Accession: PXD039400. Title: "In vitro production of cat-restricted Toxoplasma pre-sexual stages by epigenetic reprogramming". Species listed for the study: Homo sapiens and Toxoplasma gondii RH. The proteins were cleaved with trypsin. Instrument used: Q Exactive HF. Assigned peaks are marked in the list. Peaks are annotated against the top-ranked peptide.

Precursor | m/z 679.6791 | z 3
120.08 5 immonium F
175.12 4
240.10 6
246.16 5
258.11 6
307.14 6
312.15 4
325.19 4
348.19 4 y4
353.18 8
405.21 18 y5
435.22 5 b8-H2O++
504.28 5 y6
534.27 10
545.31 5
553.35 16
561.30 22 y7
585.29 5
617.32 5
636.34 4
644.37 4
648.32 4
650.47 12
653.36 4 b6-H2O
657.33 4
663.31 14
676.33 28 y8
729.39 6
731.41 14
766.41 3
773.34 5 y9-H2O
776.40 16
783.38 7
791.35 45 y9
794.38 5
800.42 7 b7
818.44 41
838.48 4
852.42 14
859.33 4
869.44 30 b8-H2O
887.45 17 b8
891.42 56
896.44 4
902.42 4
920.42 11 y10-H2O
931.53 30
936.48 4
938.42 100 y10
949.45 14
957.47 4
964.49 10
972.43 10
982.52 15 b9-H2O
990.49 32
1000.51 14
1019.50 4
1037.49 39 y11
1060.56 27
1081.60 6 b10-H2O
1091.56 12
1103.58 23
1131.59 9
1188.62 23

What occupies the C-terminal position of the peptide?
That is lysine (K).

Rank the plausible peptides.
QKELTAESLVFDDGVGGSGK
Assignment confidence: almost certain, 98%

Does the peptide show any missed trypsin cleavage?
Number missed: 1, directly after K2.

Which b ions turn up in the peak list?
b7 and b8.

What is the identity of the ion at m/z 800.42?
Ion b7 is the peak at m/z 800.42: the first 7 residues (QKELTAE), charge 1+.